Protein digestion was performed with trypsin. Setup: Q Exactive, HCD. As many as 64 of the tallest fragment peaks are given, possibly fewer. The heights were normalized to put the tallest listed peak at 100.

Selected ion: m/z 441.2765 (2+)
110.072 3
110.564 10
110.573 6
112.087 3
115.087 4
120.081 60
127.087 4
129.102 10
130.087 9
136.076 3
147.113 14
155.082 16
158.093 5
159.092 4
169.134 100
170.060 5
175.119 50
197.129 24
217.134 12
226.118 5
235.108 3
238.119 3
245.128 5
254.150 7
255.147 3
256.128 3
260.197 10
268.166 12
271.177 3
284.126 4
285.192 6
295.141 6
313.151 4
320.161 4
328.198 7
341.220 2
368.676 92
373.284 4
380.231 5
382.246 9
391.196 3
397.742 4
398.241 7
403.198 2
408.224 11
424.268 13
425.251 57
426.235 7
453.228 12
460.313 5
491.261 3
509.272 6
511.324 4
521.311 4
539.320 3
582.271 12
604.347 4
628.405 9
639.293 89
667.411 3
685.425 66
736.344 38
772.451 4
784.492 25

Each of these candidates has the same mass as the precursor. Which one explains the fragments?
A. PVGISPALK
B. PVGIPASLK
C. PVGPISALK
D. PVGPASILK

D

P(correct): 99%
Labelled peaks: 129.102 (y1-H2O), 130.087 (y1-NH3), 147.113 (y1), 169.134 (a2), 197.129 (b2), 226.118 (internal GPA), 238.119 (internal PAS-H2O), 254.150 (b3), 256.128 (internal PAS), 260.197 (y2), 313.151 (internal GPAS), 373.284 (y3), 460.313 (y4), 491.261 (b6-H2O), 509.272 (b6), 604.347 (b7-H2O), 628.405 (y6), 667.411 (y7-H2O), 685.425 (y7), 784.492 (y8)